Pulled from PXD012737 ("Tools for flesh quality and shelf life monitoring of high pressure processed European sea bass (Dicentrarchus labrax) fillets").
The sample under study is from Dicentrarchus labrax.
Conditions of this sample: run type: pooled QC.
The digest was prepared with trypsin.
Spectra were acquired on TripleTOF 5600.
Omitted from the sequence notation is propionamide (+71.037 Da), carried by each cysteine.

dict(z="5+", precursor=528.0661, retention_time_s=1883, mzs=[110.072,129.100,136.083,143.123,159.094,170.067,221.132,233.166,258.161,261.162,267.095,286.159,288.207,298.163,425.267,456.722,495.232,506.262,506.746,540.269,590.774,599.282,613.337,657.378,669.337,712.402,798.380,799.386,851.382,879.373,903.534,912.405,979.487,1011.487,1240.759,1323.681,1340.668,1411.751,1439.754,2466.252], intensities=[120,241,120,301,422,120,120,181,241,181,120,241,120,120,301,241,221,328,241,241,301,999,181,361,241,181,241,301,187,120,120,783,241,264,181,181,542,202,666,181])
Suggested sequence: GIWHNENKTFLVWVNEEDHLR
How sure: almost certain
PTMs: none | Error: +0.4 ppm | Cleavages seen: 11 of 20 | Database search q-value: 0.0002 | Species: Dicentrarchus labrax
Annotated peaks: 110.072 immonium H, 159.094 immonium W, 233.166 internal FL-CO, 258.161 internal VW-CO, 261.162 internal FL, 286.159 internal VW, 288.207 y2, 425.267 y3, 456.722 y7(2+), 590.774 y9-NH3(2+), 599.282 y9(2+), 669.337 y5, 798.380 y6, 851.382 b7, 912.405 y7, 979.487 b8, 1011.487 y8, 1323.681 b11-NH3, 1340.668 b11, 1411.751 a12, 1439.754 b12, 2466.252 y19